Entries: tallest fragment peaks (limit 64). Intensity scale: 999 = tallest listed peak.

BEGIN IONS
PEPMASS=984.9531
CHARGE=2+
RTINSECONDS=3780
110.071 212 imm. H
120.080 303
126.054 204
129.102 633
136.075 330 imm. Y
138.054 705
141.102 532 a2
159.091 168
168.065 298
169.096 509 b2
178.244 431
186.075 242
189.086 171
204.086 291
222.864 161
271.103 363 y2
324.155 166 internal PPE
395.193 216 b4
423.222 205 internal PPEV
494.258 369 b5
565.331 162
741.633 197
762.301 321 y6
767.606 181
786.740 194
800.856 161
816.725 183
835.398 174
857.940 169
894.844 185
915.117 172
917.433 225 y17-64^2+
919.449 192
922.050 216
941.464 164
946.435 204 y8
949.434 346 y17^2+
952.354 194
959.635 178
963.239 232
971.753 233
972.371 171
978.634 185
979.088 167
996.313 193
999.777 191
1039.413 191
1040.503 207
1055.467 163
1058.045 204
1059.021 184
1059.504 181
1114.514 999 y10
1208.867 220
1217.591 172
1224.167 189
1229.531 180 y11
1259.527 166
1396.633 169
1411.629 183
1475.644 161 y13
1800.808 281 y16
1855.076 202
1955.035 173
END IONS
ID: APPEVVM(ox)DPALAAQYEHD, 99%
Mods: oxidation on M7
Molecular formula: C86H129N21O30S
Mass error: -0.9 ppm
Intensity explained: 35%
Bonds covered: 9 of 17
Measured neutral mass: 1967.892 Da
Order not shown by the fragments: P3-E4, V6-M7, P9-A10, L11-A12, A13-E16, H17-D18

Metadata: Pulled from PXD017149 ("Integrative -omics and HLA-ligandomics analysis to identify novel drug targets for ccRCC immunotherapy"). The sample material stems from Homo sapiens. Recorded for this sample: material: tumor tissue; clinical group: clear cell renal cell carcinoma; extract: HLA class II peptides (Tü39 and L243 immunoprecipitation). The analysis was done without digesting the sample with a protease. Instrument: LTQ Orbitrap (fragmentation by HCD).